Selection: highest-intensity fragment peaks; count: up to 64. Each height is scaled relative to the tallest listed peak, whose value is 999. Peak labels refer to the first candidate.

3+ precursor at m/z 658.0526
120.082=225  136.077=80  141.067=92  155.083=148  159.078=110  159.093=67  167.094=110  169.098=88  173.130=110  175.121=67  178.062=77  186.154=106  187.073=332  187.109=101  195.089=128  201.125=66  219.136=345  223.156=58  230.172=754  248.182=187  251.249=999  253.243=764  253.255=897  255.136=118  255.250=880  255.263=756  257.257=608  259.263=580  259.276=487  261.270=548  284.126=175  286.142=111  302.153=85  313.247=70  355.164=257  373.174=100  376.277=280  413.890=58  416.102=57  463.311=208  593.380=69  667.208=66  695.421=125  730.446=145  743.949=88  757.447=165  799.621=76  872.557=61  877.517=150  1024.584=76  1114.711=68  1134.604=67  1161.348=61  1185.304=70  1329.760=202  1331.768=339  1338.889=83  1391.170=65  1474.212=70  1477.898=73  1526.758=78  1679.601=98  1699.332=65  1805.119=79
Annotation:
mz,ion
376.277,y(1)
463.311,y(2)
757.447,y(4)
1114.711,y(5)
593.380,y(6)^2+
695.421,y(8)^2+
743.949,y(9)^2+
187.073,b(2)
286.142,b(3)
373.174,b(4)
223.156,y(2)-18^2+
355.164,b(4)-18
159.078,a(2)
120.082,immonium F
230.172,cleaved tag
Peptide call: ADVSLPGFAK(tmt)FFSK(tmt)
Match probability: 99%
Mods: a TMT 6/10/11-plex tag on K10 and a TMT 6/10/11-plex tag on K14; Elemental formula: C89[13C]8H148N18[15N]2O23; Calculated mass: 1971.1235 Da; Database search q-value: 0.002; Protein match: Ferritin (MGAL_10B061171, A0A8B6GDF2); Protein's organism: Mytilus galloprovincialis; Order not shown by the fragments: A1-D2, G7-F8

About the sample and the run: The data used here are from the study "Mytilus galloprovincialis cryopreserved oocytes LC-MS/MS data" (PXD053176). The biological source of the sample is Mytilus galloprovincialis. Conditions of this sample: material: oocytes; multiplexed conditions: seawater control, DMSO 1.5 M, ethylene glycol 1.5 M, each cryoprotectant with flash freezing or monitored slow freezing; fraction: 8. Digestion of the proteins employed trypsin. Source instrument: LTQ Orbitrap Elite.